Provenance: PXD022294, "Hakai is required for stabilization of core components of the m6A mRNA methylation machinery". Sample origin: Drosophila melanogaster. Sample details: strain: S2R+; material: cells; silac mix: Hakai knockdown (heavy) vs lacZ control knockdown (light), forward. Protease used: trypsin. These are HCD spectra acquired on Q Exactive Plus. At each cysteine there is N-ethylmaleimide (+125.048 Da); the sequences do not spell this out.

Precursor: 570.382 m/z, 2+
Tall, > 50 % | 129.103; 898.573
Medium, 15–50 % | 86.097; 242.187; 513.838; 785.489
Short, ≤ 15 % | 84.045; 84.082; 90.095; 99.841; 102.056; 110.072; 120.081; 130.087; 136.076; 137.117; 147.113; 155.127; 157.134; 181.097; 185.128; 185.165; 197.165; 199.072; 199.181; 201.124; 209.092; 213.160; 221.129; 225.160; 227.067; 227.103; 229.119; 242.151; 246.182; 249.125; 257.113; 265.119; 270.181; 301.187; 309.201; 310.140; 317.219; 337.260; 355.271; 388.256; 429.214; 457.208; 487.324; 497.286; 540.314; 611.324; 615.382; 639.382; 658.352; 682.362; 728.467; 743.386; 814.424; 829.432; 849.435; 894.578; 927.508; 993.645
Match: LKIGLQVAAVK - almost certain
Theoretical neutral mass: 1138.7438 Da
Share of listed intensity explained: 64%
Bonds covered: 10 of 10
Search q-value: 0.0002
Source protein: Heat shock protein 60A (Hsp60A, O02649)
Residues: 287-297
Protein's organism: Drosophila melanogaster
Neutral mass: 1138.749 Da
Stretches of unproven order: none
Ion assignments:
147.11 y(1) +K
246.18 y(2) +V
317.22 y(3) +A
388.26 y(4) +A
487.32 y(5) +V
615.38 y(6) +Q
728.47 y(7) +L
785.49 y(8) +G
898.57 y(9) +I
513.84 y(10)(2+) +K
242.19 b(2) +LK
355.27 b(3) +I
894.58 b(9)
993.65 b(10) +V
129.10 y(1)-H2O
130.09 y(1)-NH3
225.16 b(2)-NH3
337.26 b(3)-H2O
242.15 LQ internal
84.05 Q-NH3 immonium
84.08 K-NH3 immonium
86.10 L/I immonium